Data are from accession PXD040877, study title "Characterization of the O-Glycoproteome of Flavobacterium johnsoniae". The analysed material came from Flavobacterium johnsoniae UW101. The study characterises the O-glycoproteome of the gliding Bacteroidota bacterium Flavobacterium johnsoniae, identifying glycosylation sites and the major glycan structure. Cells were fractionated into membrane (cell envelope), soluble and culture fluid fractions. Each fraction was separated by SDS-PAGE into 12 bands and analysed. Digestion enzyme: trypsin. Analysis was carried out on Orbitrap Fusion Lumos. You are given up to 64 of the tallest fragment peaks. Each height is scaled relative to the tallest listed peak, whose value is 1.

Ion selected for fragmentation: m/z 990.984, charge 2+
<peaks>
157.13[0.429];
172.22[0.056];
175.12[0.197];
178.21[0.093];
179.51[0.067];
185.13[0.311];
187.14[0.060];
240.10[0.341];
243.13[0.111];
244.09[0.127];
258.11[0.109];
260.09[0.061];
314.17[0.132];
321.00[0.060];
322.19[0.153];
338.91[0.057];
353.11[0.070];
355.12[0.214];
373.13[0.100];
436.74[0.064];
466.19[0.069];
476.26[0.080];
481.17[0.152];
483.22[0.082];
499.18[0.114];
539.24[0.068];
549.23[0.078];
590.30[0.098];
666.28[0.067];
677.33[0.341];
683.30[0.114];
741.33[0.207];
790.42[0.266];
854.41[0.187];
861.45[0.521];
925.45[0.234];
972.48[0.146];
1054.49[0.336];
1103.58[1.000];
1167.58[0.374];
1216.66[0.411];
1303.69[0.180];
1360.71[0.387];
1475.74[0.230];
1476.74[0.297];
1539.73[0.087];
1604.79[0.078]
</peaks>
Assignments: 175.12 = y1, 322.19 = y2, 741.33 = y6, 854.41 = y7, 925.45 = y8, 1054.49 = y9, 1167.58 = y10, 1539.73 = y14, 185.13 = b2, 314.17 = b3, 476.26 = y4-CH4SO, 590.30 = y5-CH4SO, 677.33 = y6-CH4SO, 790.42 = y7-CH4SO, 861.45 = y8-CH4SO, 1103.58 = y10-CH4SO, 1216.66 = y11-CH4SO, 1303.69 = y12-CH4SO, 1360.71 = y13-CH4SO, 1475.74 = y14-CH4SO, 539.24 = b5-H2O, 683.30 = b7-H2O, 157.13 = a2, 260.09 = internal DGS, 355.12 = internal EQD-H2O, 373.13 = internal EQD, 1476.74 = y14-CH4SO M+1
Candidate: AIEQDGSIIEALSNAM[+15.9949]FR
Reliability: 0.99
Chemical formula: C84H137N23O30S; Calculated monoisotopic mass: 1979.9622 Da; Intensity explained: 78%; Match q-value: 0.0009; Protein's organism: Flavobacterium johnsoniae; Cleavage: one end was not made by the enzyme